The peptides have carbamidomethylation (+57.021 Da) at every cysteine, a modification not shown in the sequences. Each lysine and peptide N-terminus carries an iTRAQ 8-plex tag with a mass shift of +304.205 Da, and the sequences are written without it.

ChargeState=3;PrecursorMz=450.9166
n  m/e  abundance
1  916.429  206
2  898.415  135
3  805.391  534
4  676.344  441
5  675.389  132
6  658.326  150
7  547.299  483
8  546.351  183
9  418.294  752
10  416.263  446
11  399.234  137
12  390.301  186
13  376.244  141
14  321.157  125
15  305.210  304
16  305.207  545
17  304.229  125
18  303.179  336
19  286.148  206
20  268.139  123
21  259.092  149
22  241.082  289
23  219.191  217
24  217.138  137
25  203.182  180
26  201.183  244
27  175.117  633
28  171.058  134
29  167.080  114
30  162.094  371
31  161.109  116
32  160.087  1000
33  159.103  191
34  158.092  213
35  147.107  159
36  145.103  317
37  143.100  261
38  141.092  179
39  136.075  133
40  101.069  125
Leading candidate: LQEEMLQR
Est. probability: 99%
Elemental formula: C50[13C]7H99N16[15N]O18S; Calculated monoisotopic mass: 1349.7280 Da; Protein match: Vimentin (Vim, P20152); Location: 189-196; Organism: Mus musculus; Observed mass: 1349.728 Da
Explained peaks:
mz,ion
175.117,y1 +R
303.179,y2 +Q
416.263,y3 +L
547.299,y4 +M
676.344,y5 +E
805.391,y6 +E
418.294,b1 +L
546.351,b2 +Q
675.389,b3 +E
158.092,y1-NH3
286.148,y2-NH3
399.234,y3-NH3
658.326,y5-H2O
916.429,y7-NH3
390.301,a1
241.082,int. EE-H2O
259.092,int. EE
101.069,immonium Q
305.210,cleaved tag

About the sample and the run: This sample is of Mus musculus origin. The sample was digested using trypsin. Recorded on TripleTOF 5600.